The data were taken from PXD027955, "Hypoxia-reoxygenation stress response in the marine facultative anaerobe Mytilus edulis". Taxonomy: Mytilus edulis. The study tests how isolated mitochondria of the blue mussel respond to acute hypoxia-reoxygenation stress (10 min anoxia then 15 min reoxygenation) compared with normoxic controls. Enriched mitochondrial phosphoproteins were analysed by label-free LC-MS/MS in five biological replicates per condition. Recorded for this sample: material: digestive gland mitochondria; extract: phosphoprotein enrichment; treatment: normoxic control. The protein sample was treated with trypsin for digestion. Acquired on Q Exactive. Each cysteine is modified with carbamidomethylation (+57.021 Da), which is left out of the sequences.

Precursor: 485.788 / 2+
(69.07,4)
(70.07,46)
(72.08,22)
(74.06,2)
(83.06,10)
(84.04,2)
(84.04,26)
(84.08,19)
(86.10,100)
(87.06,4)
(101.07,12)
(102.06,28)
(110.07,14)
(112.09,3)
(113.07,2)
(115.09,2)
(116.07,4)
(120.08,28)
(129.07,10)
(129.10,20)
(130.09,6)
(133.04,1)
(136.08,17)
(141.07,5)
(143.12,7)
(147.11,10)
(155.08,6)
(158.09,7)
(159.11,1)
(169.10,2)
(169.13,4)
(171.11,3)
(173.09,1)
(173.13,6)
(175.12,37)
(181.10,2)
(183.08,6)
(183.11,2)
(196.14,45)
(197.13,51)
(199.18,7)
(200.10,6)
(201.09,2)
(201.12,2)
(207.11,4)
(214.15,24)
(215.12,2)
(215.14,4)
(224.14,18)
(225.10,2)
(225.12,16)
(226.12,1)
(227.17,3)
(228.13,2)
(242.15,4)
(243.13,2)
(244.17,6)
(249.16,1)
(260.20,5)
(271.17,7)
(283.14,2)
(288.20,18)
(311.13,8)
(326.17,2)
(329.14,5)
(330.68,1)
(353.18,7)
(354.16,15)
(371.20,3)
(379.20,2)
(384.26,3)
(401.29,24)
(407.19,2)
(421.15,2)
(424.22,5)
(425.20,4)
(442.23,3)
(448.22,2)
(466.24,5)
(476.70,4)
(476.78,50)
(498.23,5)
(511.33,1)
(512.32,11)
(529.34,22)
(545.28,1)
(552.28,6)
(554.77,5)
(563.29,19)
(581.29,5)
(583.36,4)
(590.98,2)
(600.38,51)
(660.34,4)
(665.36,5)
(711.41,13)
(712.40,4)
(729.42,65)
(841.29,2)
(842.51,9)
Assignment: QLEAQLLR
Est. probability: 0.99
Modified residues: none; Matched intensity: 59%; Source protein: Dystrophin, isoforms A/C/F/G/H,Dystrophin-related protein 2,Utrophin,Dystrophin,Dystrophin, isoform E,Dystrophin, isoform B,Dystrophin, isoform D (MEDL_12106, A0A8S3QP07); Species: Mytilus edulis; Neutral mass: 969.561 Da
Peaks accounted for:
86.10 → immonium L/I
729.42 → y6
600.38 → y5
476.78 → parent-H2O 2+
175.12 → y1
102.06 → immonium E
84.04 → immonium E-H2O
214.15 → a2
401.29 → y3
529.34 → y4
288.20 → y2
224.14 → b2-H2O
225.12 → b2-NH3
354.16 → b3-NH3
711.41 → y6-H2O
101.07 → a1
512.32 → y4-NH3
842.51 → y7
311.13 → internal EAQ-H2O
271.17 → y2-NH3
353.18 → b3-H2O
199.18 → internal LL-CO
158.09 → y1-NH3
200.10 → internal AQ
183.08 → internal EA-H2O
552.28 → b5-H2O
424.22 → b4-H2O
329.14 → internal EAQ
665.36 → b6-H2O
583.36 → y5-NH3
215.14 → internal LE-CO
242.15 → b2
425.20 → b4-NH3
227.17 → internal LL
442.23 → b4
112.09 → immonium R-NH3
384.26 → y3-NH3
201.09 → internal EA
243.13 → internal LE
511.33 → y4-H2O
173.09 → internal EA-CO